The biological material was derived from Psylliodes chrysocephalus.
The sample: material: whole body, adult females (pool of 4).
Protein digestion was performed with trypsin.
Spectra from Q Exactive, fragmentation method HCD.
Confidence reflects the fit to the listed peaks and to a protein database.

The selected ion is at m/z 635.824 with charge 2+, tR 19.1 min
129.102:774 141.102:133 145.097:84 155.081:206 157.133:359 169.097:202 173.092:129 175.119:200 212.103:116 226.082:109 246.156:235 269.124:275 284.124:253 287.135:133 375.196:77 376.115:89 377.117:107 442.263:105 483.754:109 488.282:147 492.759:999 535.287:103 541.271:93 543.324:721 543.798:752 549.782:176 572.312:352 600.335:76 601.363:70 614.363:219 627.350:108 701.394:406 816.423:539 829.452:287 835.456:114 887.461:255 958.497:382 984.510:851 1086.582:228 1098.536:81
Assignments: y1 +R = 175.12; y5 = 543.32; y6 +A = 614.36; y7 +S = 701.39; y8 +D = 816.42; y9 +A = 887.46; y10 +P = 984.51; y10^2+ = 492.76; y11^2+ +N = 549.78; b2 +AT = 173.09; b3 +N = 287.14; y10-18^2+ = 483.75; y11-17^2+ = 541.27; b2-18 = 155.08; b3-18 = 269.12; a2 = 145.10; PA-28 internal = 141.10; PA internal = 169.10; NP internal = 212.10; PAD internal = 284.12
Hits:
1. ATNPADSAPGTIR - 99%
Chemical formula: C52H87N17O20; Calculated mass: 1269.6313 Da; Backbone bonds with an ion: 8 of 12; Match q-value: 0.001; Specificity: one end was not made by the enzyme; Order taken from the database: A1-T2, P9-I12